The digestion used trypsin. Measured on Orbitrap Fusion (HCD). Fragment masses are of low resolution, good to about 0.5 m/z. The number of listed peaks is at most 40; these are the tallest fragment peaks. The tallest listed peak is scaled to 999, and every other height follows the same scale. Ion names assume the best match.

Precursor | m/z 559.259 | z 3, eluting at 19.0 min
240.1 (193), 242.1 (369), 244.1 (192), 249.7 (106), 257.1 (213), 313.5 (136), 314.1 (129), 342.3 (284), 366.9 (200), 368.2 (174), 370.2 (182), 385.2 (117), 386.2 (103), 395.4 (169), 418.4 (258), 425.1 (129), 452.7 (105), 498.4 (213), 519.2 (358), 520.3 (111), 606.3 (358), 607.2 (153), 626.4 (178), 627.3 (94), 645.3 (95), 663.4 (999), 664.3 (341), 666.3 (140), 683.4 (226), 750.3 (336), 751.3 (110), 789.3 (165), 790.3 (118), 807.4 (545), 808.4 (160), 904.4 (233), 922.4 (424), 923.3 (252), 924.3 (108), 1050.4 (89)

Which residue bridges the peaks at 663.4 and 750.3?
It works out to 86.9, which fits serine (S) (residue mass 87.0).

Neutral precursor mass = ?
1674.755 Da, obtained as 3 × (m/z − 1.00728).

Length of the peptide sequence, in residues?
Length: 16 residues.

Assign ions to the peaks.
418.4 y3; 519.2 y4; 606.3 y5; 663.4 y6; 750.3 y7; 807.4 y8; 922.4 y9; 1050.4 y11; 242.1 b2; 370.2 b3; 498.4 b4; 626.4 b5; 683.4 b6; 395.4 y8-H2O++; 666.3 b6-NH3; 342.3 a3 or b6++; 520.3 y4 M+1; 607.2 y5 M+1; 627.3 b5 M+1; 664.3 y6 M+1; 808.4 y8 M+1; 923.3 y9 M+1

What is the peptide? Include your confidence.
LQQQQGADGSGSTNER
Assignment confidence: confident

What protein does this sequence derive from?
E3 ubiquitin-protein ligase UPL3 (UPL3, Q6WWW4), residues 1446 to 1461; the same sequence is also encoded elsewhere (other genes: 5).